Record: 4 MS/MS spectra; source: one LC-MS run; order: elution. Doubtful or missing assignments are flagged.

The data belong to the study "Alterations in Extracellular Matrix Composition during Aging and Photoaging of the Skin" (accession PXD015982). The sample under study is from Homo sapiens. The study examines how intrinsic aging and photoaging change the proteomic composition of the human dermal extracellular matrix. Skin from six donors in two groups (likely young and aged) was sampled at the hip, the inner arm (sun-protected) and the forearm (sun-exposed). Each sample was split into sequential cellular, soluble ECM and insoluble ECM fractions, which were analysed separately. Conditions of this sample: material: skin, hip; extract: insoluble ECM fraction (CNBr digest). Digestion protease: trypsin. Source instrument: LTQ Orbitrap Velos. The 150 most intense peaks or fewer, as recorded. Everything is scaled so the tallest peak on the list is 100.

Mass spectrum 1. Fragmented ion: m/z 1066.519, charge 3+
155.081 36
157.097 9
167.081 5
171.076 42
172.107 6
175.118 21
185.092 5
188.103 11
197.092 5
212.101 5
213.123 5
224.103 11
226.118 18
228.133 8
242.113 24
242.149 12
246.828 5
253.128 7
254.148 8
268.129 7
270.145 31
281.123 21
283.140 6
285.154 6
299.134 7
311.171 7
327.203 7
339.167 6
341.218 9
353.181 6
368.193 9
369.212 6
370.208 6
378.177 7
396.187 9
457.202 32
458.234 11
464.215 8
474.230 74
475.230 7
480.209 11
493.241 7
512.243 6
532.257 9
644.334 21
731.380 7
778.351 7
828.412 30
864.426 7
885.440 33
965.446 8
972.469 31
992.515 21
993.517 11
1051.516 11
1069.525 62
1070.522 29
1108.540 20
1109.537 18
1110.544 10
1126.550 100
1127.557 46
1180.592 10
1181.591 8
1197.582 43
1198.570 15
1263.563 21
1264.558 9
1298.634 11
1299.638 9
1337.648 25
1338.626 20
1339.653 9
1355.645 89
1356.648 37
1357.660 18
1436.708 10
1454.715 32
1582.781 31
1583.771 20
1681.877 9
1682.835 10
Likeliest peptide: GPSGPP[Oxidation]GPDGNKGEPGVVGAVGTAGPSGPSGLP[Oxidation]GER 0.50 / GPSGPPGP[Oxidation]DGNKGEPGVVGAVGTAGPSGPSGLP[Oxidation]GER 0.15 / GPSGPPGPDGNKGEP[Oxidation]GVVGAVGTAGPSGPSGLP[Oxidation]GER 0.05
Same sequence; the site is what is uncertain.
Ions assigned (top candidate):
| m/z | ion |
|---|---|
| 155.081 | b2+ |
| 157.097 | internal GV |
| 167.081 | internal PS-H2O |
| 171.076 | internal P[Oxidation]G |
| 175.118 | y1+ |
| 185.092 | internal PS |
| 224.103 | b3-H2O+ |
| 226.118 | internal AGP |
| 228.133 | internal VGA |
| 242.113 | b3+ |
| 254.148 | internal PGV |
| 268.129 | internal GPP[Oxidation] |
| 281.123 | b4-H2O+ |
| 285.154 | y5-H2O++ |
| 299.134 | b4+ |
| 327.203 | internal VVGA |
| 339.167 | internal PSGP |
| 368.193 | a5+ |
| 378.177 | b5-H2O+ |
| 396.187 | b5+ |
| 457.202 | y4-NH3+ |
| 474.230 | y4+ |
| 475.230 | y4+ isotope |
| 480.209 | internal PP[Oxidation]GPD |
| 512.243 | internal PDGNK |
| 644.334 | y6+ |
| 828.412 | y8+ |
| 885.440 | y9+ |
| 972.469 | y10+ |
| 1051.516 | y11-H2O+ |
| 1069.525 | y11+ |
| 1070.522 | y11+ isotope |
| 1108.540 | y12-H2O+ |
| 1109.537 | y12-H2O+ isotope |
| 1110.544 | y12-H2O+ 2nd isotope |
| 1126.550 | y12+ |
| 1127.557 | y12+ isotope |
| 1197.582 | y13+ |
| 1263.563 | b14+ |
| 1264.558 | b14+ isotope |
| 1298.634 | y14+ |
| 1299.638 | y14+ isotope |
| 1337.648 | y15-H2O+ |
| 1338.626 | y15-NH3+ |
| 1355.645 | y15+ |
| 1356.648 | y15+ isotope |
| 1357.660 | y15+ 2nd isotope |
| 1436.708 | y16-H2O+ |
| 1454.715 | y16+ |
| 1582.781 | y18+ |

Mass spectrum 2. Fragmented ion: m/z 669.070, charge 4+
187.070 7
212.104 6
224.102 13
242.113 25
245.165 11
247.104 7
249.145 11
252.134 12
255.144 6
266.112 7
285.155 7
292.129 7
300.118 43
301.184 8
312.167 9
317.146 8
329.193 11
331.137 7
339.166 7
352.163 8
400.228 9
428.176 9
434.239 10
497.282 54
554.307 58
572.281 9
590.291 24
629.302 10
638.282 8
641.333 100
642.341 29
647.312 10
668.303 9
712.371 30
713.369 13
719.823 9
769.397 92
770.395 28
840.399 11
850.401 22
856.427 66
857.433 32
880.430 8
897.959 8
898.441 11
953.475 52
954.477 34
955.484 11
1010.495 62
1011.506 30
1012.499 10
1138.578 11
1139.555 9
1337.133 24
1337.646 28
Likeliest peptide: GFSGLQGPPGPPGSP[Oxidation]GEQGPSGASGPAGPR 0.35 / GFSGLQGPPGPP[Oxidation]GSPGEQGPSGASGPAGPR 0.35
Same sequence; the site is what is uncertain.
Ions assigned (top candidate):
| m/z | ion |
|---|---|
| 187.070 | internal GE |
| 224.102 | internal PGS-H2O |
| 242.113 | internal PGS |
| 249.145 | y5++ |
| 252.134 | internal GPP |
| 255.144 | y2-NH3+ |
| 292.129 | b3+ |
| 300.118 | internal P[Oxidation]GE |
| 312.167 | y3-NH3+ |
| 329.193 | y3+ |
| 331.137 | b4-H2O+ |
| 339.166 | internal PPGS |
| 400.228 | y4+ |
| 428.176 | internal P[Oxidation]GEQ |
| 497.282 | y5+ |
| 554.307 | y6+ |
| 572.281 | b6-H2O+ |
| 590.291 | b6+ |
| 629.302 | b7-H2O+ |
| 641.333 | y7+ |
| 642.341 | y7+ isotope |
| 647.312 | b7+ |
| 712.371 | y8+ |
| 713.369 | y8+ isotope |
| 769.397 | y9+ |
| 770.395 | y9+ isotope |
| 856.427 | y10+ |
| 857.433 | y10+ isotope |
| 880.430 | b10-H2O+ |
| 898.441 | b10+ |
| 953.475 | y11+ |
| 954.477 | y11+ isotope |
| 955.484 | y11+ 2nd isotope |
| 1010.495 | y12+ |
| 1011.506 | y12+ isotope |
| 1138.578 | y13+ |
| 1337.133 | precursor++ |

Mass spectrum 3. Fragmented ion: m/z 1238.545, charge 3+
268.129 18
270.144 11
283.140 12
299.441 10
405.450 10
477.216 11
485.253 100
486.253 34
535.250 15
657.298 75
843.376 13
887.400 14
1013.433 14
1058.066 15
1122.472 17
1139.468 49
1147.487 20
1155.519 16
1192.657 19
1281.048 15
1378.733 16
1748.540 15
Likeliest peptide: GPQGHQGPAGPP[Oxidation]GP[Oxidation]P[Oxidation]GPPGPPGVSGGGYDFGYDGDFYR 0.10 / GPQGHQGPAGPP[Oxidation]GP[Oxidation]PGPP[Oxidation]GPPGVSGGGYDFGYDGDFYR 0.10 / GPQGHQGPAGP[Oxidation]P[Oxidation]GPP[Oxidation]GPPGPPGVSGGGYDFGYDGDFYR 0.10 / GPQGHQGPAGP[Oxidation]P[Oxidation]GPPGPP[Oxidation]GPPGVSGGGYDFGYDGDFYR 0.10
Same sequence; the site is what is uncertain.
Ions assigned (top candidate):
| m/z | ion |
|---|---|
| 268.129 | internal GPP[Oxidation] |
| 283.140 | b3+ |
| 477.216 | b5+ |
| 485.253 | y3+ |
| 486.253 | y3+ isotope |
| 535.250 | internal P[Oxidation]P[Oxidation]GPPG |
| 657.298 | y5+ |
| 887.400 | b10+ |
| 1013.433 | y19++ |
| 1122.472 | y9-NH3+ |
| 1139.468 | y9+ |

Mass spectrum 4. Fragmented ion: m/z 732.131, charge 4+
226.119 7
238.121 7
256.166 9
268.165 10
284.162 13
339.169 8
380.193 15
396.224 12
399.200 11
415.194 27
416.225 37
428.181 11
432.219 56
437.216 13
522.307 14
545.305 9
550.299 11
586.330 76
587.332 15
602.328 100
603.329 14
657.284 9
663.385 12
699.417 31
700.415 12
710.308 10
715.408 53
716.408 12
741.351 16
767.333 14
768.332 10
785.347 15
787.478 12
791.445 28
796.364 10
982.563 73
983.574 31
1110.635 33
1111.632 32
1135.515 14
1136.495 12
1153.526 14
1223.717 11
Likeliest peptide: GPSGEAGTAGPP[Oxidation]GTPGPQGLLGAPGILGLP[Oxidation]GSR 0.35
Ions assigned:
| m/z | ion |
|---|---|
| 226.119 | internal PQ |
| 268.165 | internal PGI |
| 284.162 | internal GLP[Oxidation] |
| 339.169 | internal AGPP[Oxidation] |
| 380.193 | internal PGPQ |
| 396.224 | internal PQGL |
| 415.194 | y4-NH3+ |
| 428.181 | b5+ |
| 432.219 | y4+ |
| 437.216 | internal PGPQG |
| 545.305 | y5+ |
| 550.299 | internal PGPQGL |
| 602.328 | y6+ |
| 603.329 | y6+ isotope |
| 657.284 | b8+ |
| 710.308 | b9-H2O+ |
| 715.408 | y7+ |
| 716.408 | y7+ isotope |
| 767.333 | b10-H2O+ |
| 768.332 | b10-H2O+ isotope |
| 785.347 | b10+ |
| 982.563 | y10+ |
| 983.574 | y10+ isotope |
| 1110.635 | y12+ |
| 1111.632 | y12+ isotope |
| 1135.515 | b14-H2O+ |
| 1153.526 | b14+ |
| 1223.717 | y13+ |